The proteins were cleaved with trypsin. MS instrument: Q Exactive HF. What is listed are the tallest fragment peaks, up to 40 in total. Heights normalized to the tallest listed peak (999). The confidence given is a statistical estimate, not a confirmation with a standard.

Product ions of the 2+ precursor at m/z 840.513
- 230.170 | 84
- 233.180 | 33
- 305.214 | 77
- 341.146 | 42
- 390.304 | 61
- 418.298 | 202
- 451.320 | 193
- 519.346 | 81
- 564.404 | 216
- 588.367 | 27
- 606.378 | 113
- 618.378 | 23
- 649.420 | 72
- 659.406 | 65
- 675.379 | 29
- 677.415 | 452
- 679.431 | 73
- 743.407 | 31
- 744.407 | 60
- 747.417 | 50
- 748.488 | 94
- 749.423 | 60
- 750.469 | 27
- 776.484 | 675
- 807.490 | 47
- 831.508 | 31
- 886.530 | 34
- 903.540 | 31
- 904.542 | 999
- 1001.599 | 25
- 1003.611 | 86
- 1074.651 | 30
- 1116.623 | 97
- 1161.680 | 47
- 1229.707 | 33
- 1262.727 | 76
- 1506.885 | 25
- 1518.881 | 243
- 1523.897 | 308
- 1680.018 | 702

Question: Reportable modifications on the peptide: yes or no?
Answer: Yes, the following: a TMTpro tag on the N-terminus and a TMTpro tag on K11.

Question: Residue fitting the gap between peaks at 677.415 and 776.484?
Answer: That is a gap of 99.069, so it matches valine (V) (residue mass 99.068).

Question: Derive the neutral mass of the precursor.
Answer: In daltons, 1679.011, from (m/z − 1.00728) × 2.

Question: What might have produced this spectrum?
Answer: (tmtpro)-LTSAVPGADIK(tmtpro), very strong

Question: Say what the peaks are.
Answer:
451.320 → y(1) +K(tmtpro)
564.404 → y(2) +I
679.431 → y(3) +D
750.469 → y(4) +A
807.490 → y(5) +G
904.542 → y(6) +P
1003.611 → y(7) +V
1074.651 → y(8) +A
1161.680 → y(9) +S
1262.727 → y(10) +T
418.298 → b(1) +(tmtpro)-L
519.346 → b(2) +T
606.378 → b(3) +S
677.415 → b(4) +A
776.484 → b(5) +V
1001.599 → b(8) +PGA
1116.623 → b(9) +D
1229.707 → b(10) +I
886.530 → y(6)-H2O
588.367 → b(3)-H2O
659.406 → b(4)-H2O
390.304 → a(1)
649.420 → a(4)
748.488 → a(5)
831.508 → precursor-H2O^2+
1680.018 → precursor
341.146 → internal PGAD
305.214 → whole tag

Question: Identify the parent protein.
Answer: IQ motif and SEC7 domain-containing protein 1 (Iqsec1, A0A0G2JUG7), residues 826 to 836.

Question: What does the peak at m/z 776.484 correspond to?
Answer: You are looking at b(5) at m/z 776.484, which corresponds to the first 5 residues (LTSAV), charge 1+.

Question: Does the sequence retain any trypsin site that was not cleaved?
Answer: No.